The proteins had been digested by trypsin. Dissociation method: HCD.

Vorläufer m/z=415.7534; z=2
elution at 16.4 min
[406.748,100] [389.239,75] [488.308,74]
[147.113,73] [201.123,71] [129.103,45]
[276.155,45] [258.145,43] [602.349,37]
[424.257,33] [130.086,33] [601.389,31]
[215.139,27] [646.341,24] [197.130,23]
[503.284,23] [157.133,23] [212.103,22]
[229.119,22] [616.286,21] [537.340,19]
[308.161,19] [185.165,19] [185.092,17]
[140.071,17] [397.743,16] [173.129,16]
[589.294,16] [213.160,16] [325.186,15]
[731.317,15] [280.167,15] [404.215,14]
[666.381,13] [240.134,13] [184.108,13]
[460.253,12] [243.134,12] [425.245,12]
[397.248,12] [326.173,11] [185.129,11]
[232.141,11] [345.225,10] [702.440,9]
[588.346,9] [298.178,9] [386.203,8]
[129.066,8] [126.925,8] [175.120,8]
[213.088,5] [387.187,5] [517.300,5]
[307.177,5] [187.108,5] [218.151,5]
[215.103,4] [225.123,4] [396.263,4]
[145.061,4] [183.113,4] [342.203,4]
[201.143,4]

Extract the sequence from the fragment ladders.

Neutral precursor mass: 829.492 Da, from m/z 415.7534 at charge 2+.

With water plus a proton (19.018) as the starting point, the y ladder from the C-terminus reads:
y1 147.113: +128.095 = K
y2 276.155: +129.042 = E
y3 389.239: +113.084 = L/I
y4 488.308: +99.069 = V
y5 601.389: +113.081 = L/I
y6 702.440: +101.051 = T
The last y ion falls 128.06 short of MH+, which corresponds to Q

We match the spectrum to QTIVLEK, calculated mass 829.491 Da. Telling L from I takes more than these masses.

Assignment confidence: almost certain
Identified fragments: 129.103 y1-H2O, 130.086 y1-NH3, 147.113 y1, 185.165 internal IV-CO, 197.130 internal TI-H2O, 212.103 b2-H2O, 213.088 b2-NH3, 213.160 internal IV, 215.139 internal TI, 225.123 internal LE-H2O, 243.134 internal LE, 258.145 y2-H2O, 276.155 y2, 325.186 b3-H2O, 326.173 b3-NH3, 342.203 internal VLE, 389.239 y3, 406.748 parent-H2O++, 424.257 b4-H2O, 488.308 y4, 537.340 b5-H2O, 601.389 y5, 666.381 b6-H2O, 702.440 y6